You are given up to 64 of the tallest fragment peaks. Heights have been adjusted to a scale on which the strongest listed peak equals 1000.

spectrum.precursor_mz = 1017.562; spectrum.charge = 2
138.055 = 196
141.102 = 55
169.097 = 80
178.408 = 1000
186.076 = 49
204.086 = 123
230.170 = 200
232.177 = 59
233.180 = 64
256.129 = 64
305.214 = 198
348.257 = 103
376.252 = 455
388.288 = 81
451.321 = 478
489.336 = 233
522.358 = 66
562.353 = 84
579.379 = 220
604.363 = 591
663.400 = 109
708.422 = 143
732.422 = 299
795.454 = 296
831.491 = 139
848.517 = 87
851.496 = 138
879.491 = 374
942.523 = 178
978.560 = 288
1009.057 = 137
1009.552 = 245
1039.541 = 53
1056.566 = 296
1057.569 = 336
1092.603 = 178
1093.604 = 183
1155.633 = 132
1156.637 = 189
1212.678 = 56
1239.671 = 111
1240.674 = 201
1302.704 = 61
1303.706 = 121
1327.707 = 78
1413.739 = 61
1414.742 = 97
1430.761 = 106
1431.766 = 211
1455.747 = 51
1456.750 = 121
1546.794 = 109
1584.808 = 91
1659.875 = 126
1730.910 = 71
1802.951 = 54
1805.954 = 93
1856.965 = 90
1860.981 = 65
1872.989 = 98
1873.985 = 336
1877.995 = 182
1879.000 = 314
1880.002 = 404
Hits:
1. [TMTpro]-ALDQFVNFSEQK[TMTpro] (confidence 0.99)
Modified residues: a TMTpro tag on the N-terminus and a TMTpro tag on K12
Molecular formula: C80[13C]14H146N18[15N]4O27
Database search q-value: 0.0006
Observed mass: 2033.109 Da
Assignments: cleaved tag (305.214), a1+ (348.257), b1+ (376.252), y1+ (451.321), b2+ (489.336), y2-NH3+ (562.353), y2+ (579.379), b3+ (604.363), y3+ (708.422), b4+ (732.422), y4+ (795.454), a5+ (851.496), b5+ (879.491), y5+ (942.523), b6+ (978.560), p-NH3++ (1009.057), p-NH3++ isotope (1009.552), y6-NH3+ (1039.541), y6+ (1056.566), y6+ isotope (1057.569), b7+ (1092.603), b7+ isotope (1093.604), y7+ (1155.633), y7+ isotope (1156.637), b8+ (1239.671), y8+ (1302.704), y9-NH3+ (1413.739), y9-NH3+ isotope (1414.742), y9+ (1430.761), b10+ (1455.747)

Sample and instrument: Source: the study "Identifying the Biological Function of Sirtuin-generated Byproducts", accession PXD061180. Sample: Homo sapiens. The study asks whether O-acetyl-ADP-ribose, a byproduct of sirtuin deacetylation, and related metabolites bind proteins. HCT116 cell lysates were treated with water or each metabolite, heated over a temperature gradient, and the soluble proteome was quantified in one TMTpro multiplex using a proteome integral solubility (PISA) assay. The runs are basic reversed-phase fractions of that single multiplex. Conditions of this sample: strain: HCT116; material: cell lysate; extract: soluble fraction after 48-58 °C heat gradient; multiplexed treatments: water control, O-acetyl-ADP-ribose, ADP-ribose, nicotinamide, NAD, AMP (1 mM each). enzyme=trypsin. MS/MS on Orbitrap Fusion Lumos, fragmentation by HCD.